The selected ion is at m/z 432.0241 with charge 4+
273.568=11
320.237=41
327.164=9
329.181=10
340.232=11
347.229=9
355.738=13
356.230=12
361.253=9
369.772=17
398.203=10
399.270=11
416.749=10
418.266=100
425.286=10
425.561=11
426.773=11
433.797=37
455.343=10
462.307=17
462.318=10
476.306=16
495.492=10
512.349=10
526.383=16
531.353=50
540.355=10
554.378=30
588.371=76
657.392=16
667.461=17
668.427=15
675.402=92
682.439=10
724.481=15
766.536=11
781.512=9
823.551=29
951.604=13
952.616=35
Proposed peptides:
1. VKRVAIVGAGVSGLASIK	99%
Mods: none; Theoretical neutral mass: 1724.0672 Da; Precursor error: +0.0 ppm; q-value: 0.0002; Precursor neutral mass: 1724.067 Da; Order not shown by the fragments: V1-A5, A9-G10, S16-K18
Ions assigned: y4 (418.266) | y7 (675.402) | y6 (588.371) | y5 (531.353) | b5 (554.378) | b8 (823.551) | b6 (667.461) | b10^2 (476.306) | a5 (526.383) | y7-H2O (657.392) | b10 (951.604) | b7 (766.536) | internal SGLA (329.181) | y3 (347.229)

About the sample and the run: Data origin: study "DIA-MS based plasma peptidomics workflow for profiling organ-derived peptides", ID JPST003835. This one is from Mus musculus. Experimental condition: material: kidney; extract: endogenous peptide extract. Measurement was carried out with no protease digestion. Instrument for these spectra: timsTOF HT.